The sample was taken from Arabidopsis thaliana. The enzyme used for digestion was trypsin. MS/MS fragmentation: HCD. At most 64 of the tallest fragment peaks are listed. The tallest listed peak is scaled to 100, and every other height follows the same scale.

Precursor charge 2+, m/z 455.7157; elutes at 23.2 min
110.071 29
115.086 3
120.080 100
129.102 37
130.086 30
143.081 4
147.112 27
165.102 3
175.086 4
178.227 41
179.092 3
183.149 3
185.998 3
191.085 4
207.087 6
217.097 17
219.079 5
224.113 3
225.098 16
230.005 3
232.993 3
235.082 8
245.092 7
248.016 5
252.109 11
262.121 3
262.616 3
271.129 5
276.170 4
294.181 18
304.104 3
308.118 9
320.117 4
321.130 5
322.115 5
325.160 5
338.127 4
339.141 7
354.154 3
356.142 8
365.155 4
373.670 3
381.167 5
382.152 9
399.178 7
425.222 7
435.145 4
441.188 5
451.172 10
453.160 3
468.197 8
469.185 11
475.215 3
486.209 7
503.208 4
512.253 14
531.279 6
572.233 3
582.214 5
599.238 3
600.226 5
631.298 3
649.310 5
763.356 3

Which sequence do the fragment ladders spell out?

The neutral mass calculated from the precursor m/z 455.7157 and charge 2+ is 909.417 Da.

We read the y series from the C-terminus, starting from water plus a proton (19.018):
y1 147.112: +128.094 = K
y2 294.181: +147.069 = F
y3 425.222: +131.041 = M
y4 512.253: +87.031 = S
y5 649.310: +137.057 = H
y6 763.356: +114.046 = N
Subtracting the last y ion from MH+: 147.07 = F

b series from the N-terminal end, starting value H+ (1.007):
b2 262.121: +261.114 = a gap (could be F + N, in either order)
b3 399.178: +137.057 = H
b4 486.209: +87.031 = S
What is left from the last b ion to MH+ less water: 406.20 = an unassigned stretch

The match is FNHSMFK (calculated mass 909.417 Da).

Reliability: 99%
Fragment annotation:
110.071,immonium H
120.080,immonium F
129.102,y1-H2O
130.086,y1-NH3
147.112,y1
191.085,internal SM-CO
207.087,internal HS-H2O
219.079,internal SM
224.113,internal NH-CO
225.098,internal HS
245.092,b2-NH3
252.109,internal NH
262.121,b2
276.170,y2-H2O
294.181,y2
321.130,internal NHS-H2O
325.160,y5²⁺
339.141,internal NHS
373.670,y6-NH3²⁺
381.167,b3-H2O
382.152,b3-NH3
399.178,b3
425.222,y3
468.197,b4-H2O
469.185,b4-NH3
486.209,b4
503.208,internal HSMF
512.253,y4
599.238,b5-H2O
600.226,b5-NH3
631.298,y5-H2O
649.310,y5
763.356,y6